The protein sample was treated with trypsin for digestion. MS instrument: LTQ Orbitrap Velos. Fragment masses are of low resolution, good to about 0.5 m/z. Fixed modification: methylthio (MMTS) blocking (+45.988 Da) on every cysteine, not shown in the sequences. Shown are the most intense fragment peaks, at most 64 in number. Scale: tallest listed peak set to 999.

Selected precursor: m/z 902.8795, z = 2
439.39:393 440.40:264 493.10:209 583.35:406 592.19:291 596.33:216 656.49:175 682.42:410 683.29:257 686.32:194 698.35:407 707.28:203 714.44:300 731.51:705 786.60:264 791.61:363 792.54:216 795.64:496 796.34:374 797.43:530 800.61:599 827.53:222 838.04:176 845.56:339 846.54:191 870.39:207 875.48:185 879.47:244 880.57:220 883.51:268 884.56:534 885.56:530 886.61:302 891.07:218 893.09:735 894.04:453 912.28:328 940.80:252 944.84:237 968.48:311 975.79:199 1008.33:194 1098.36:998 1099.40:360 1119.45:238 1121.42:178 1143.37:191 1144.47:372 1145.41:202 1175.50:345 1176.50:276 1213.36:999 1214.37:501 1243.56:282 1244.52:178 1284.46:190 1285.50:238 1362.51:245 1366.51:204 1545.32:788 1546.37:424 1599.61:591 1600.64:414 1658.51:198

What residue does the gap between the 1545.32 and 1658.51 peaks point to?
The two peaks differ by 113.19; this matches leucine or isoleucine (L/I), residue mass 113.08.

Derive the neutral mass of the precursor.
1803.744 Da, which is the difference m/z − 1.00728 multiplied by 2.

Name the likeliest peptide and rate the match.
DVECVDWDVDHADLK
Probability: 0.99

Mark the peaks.
1213.36: y10+
1098.36: y9+
1545.32: b13+
893.09: b7+
731.51: y12++
797.43: y7+
1214.37: y10+ iso1
795.64: y13++
1546.37: b13+ iso1
698.35: y6+
583.35: y5+
1099.40: y9+ iso1
845.56: y14++
912.28: y8+
592.19: b5+
493.10: b4+
707.28: b6+
1658.51: b14+
1008.33: b8+

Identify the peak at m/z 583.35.
Identity of m/z 583.35: y5+ - the last 5 residues (HADLK), charge 1+.

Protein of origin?
non-specific serine/threonine protein kinase (BEMITA_LOCUS13833, A0A9P0AP93), residues 1918 to 1932.

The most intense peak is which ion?
It is y10+ at m/z 1213.36: the last 10 residues (DWDVDHADLK), charge 1+.

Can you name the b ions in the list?
b4, b5, b6, b7, b8, b13 and b14.